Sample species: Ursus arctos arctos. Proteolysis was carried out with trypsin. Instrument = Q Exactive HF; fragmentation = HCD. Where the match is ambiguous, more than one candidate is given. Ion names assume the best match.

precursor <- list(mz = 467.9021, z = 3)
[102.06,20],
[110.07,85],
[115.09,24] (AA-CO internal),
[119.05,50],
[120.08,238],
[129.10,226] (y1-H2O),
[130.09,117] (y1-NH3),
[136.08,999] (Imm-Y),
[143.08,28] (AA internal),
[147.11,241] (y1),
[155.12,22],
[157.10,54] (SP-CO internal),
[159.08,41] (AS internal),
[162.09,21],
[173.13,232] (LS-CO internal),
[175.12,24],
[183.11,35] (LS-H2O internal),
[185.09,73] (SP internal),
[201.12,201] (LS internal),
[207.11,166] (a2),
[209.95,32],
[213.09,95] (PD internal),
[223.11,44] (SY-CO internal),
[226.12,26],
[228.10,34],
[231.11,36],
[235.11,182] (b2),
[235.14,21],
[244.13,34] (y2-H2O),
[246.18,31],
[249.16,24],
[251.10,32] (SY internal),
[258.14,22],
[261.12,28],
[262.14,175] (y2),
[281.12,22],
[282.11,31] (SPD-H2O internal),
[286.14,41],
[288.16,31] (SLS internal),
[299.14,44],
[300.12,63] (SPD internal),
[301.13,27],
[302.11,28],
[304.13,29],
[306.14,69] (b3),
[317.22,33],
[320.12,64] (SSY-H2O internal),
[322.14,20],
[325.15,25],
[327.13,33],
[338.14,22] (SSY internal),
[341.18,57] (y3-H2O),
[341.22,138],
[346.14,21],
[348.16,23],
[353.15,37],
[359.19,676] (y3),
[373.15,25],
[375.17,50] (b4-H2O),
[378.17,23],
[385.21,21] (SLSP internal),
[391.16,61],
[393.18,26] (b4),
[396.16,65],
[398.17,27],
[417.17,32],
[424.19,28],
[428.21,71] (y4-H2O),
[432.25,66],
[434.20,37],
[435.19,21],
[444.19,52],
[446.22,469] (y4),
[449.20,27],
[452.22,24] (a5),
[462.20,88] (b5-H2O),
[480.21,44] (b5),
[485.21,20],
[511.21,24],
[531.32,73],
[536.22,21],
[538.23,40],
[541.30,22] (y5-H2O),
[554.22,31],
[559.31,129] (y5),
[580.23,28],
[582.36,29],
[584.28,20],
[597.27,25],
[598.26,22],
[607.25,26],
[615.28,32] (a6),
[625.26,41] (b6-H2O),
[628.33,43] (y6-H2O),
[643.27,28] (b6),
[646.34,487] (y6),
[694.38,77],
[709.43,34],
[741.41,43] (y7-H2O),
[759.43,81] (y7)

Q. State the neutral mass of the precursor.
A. 1400.684 Da, obtained as 3 × (m/z − 1.00728).

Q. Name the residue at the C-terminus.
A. Residue: lysine (K).

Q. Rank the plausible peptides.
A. YAASSYLSLSPDK 99%

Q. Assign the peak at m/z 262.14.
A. Peak at m/z 262.14, assigned y2: the last 2 residues (DK), charge 1+.

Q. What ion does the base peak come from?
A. The ion observed at m/z 136.08 is Imm-Y. It represents the immonium ion of tyrosine.